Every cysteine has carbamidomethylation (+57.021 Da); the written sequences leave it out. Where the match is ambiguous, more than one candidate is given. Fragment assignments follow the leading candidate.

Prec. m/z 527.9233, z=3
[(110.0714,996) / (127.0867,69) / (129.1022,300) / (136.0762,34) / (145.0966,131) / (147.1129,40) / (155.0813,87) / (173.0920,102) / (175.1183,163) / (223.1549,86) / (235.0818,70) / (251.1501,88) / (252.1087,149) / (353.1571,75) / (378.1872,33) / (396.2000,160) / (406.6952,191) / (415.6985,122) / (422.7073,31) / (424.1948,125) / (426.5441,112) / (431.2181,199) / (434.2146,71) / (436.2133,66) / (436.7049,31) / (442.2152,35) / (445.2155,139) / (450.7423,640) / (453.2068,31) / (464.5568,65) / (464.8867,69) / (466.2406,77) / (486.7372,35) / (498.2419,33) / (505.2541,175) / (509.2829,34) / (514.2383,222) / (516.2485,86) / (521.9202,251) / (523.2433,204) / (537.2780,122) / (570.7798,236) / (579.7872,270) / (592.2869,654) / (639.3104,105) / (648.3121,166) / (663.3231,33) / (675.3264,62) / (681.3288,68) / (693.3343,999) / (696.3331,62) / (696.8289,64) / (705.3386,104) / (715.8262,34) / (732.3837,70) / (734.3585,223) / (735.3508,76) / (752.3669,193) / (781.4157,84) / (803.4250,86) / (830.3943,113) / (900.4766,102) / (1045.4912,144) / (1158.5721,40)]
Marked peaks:
  175.1183 y1 +R
  434.2146 y3 +CV
  505.2541 y4 +A
  592.2869 y5 +S
  693.3343 y6 +T
  830.3943 y7 +H
  415.6985 y7++
  1045.4912 y10 +GSA
  523.2433 y10++
  1158.5721 y11 +L
  579.7872 y11++
  648.3121 y12++ +H
  705.3386 y13++ +N
  173.0920 b2 +AT
  424.1948 b4 +NH
  537.2780 b5 +L
  681.3288 b7 +GS
  752.3669 b8 +A
  445.2155 b9++ +H
  675.3264 y6-H2O
  406.6952 y7-H2O++
  442.2152 y8-H2O++
  514.2383 y10-H2O++
  570.7798 y11-H2O++
  639.3104 y12-H2O++
  696.3331 y13-H2O++
  696.8289 y13-NH3++
  155.0813 b2-H2O
  663.3231 b7-H2O
  734.3585 b8-H2O
  735.3508 b8-NH3
  436.2133 b9-H2O++
  436.7049 b9-NH3++
  486.7372 b10-H2O++
  145.0966 a2
  396.2000 a4
  509.2829 a5
  521.9202 precursor-H2O+++
  223.1549 HL-CO internal
  251.1501 HL internal
  252.1087 NH internal
  353.1571 TNH internal
  466.2406 TNHL internal
  110.0714 Imm-H
Peptide: ATNHLGSAHTSACVR
How sure: 0.99
Mods: only the fixed ones; Error: +0.2 ppm; Bonds covered: 11 of 14; Order not shown by the fragments: A1-T2, G6-S7, C13-V14

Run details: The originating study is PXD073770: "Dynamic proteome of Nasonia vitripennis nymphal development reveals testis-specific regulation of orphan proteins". The sample originates from Nasonia vitripennis. Peptides were generated by digestion with trypsin. For these measurements the instrument was Q Exactive HF.